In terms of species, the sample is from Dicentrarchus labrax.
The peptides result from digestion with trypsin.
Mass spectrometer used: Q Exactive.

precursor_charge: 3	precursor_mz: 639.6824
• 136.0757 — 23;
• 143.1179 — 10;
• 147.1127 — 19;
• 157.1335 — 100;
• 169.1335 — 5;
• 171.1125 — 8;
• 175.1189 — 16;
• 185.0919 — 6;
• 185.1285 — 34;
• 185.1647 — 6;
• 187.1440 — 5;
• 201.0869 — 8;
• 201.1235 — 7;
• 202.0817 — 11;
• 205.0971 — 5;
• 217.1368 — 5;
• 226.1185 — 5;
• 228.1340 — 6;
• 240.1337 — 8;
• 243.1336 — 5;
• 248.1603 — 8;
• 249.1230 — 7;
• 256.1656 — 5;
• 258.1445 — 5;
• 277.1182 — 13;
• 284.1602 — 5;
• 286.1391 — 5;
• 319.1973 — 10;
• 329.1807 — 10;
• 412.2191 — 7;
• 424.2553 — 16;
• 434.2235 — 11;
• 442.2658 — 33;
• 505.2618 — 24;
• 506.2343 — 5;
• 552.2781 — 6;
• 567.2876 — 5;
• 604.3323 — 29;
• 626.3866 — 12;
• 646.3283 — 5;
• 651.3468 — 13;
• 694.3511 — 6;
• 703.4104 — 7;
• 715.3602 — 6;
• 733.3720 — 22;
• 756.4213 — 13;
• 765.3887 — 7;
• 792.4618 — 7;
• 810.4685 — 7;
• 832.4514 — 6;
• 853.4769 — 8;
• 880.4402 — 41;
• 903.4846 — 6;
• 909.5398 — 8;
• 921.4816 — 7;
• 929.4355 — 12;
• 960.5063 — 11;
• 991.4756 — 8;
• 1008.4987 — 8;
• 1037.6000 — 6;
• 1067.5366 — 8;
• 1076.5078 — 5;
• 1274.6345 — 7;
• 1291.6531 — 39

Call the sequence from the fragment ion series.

In neutral form, the 3+ precursor at m/z 639.6824 has a mass of 1916.025 Da.

y series, C-terminal end first, starting from the mass of water plus a proton (19.018):
y1 147.1127: +128.0949 = K
y2 248.1603: +101.0476 = T
y3 319.1973: +71.0370 = A
y4 434.2235: +115.0262 = D
y5 505.2618: +71.0383 = A
y6 604.3323: +99.0705 = V
y7 733.3720: +129.0397 = E
y8 880.4402: +147.0682 = F
y9 1008.4987: +128.0585 = Q
y(n) 1291.6531: +283.1544 = a gap of unknown composition
Step from the last y ion to MH+: 625.38 = a gap of unknown composition

b series, N-terminal end first, starting from the mass of a proton (1.007):
b2 185.1285: +184.1212 = maybe A + L/I; order not shown
b3 256.1656: +71.0371 = A
b(n) 626.3866: +370.2210 = a gap of unknown composition
b(n) 810.4685: +184.0819 = maybe P + S; order not shown
b(n) 909.5398: +99.0713 = V
b(n) 1037.6000: +128.0602 = Q

These steps get as far as {184.1212}A{370.2210}{184.0819}VQFEVADATK, leaving the gaps open.

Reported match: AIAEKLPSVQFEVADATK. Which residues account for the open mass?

184.1212 = AI (calculated 184.121)
370.2210 = EKL (calculated 370.222)
184.0819 = PS (calculated 184.085)
Its calculated mass is 1916.025 Da, and the precursor gives 1916.025.

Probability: 99%
Fragment annotation: 147.11 is y1 +K; 248.16 is y2 +T; 319.20 is y3 +A; 434.22 is y4 +D; 505.26 is y5 +A; 604.33 is y6 +V; 733.37 is y7 +E; 880.44 is y8 +F; 1008.50 is y9 +Q; 1291.65 is y12 +PSV; 646.33 is y12++; 185.13 is b2 +AI; 256.17 is b3 +A; 626.39 is b6 +EKL; 810.47 is b8 +PS; 909.54 is b9 +V; 1037.60 is b10 +Q; 715.36 is y7-H2O; 991.48 is y9-NH3; 1274.63 is y12-NH3; 792.46 is b8-H2O; 157.13 is a2; 143.12 is internal-VA-CO; 171.11 is internal-VA; 185.09 is internal-PS; 201.09 is internal-AE; 228.13 is internal-VQ; 240.13 is internal-EK-H2O; 249.12 is internal-FE-CO; 258.14 is internal-EK; 277.12 is internal-FE; 284.16 is internal-PSV; 286.14 is internal-VAD; 329.18 is internal-AEK; 412.22 is internal-PSVQ; 442.27 is internal-IAEK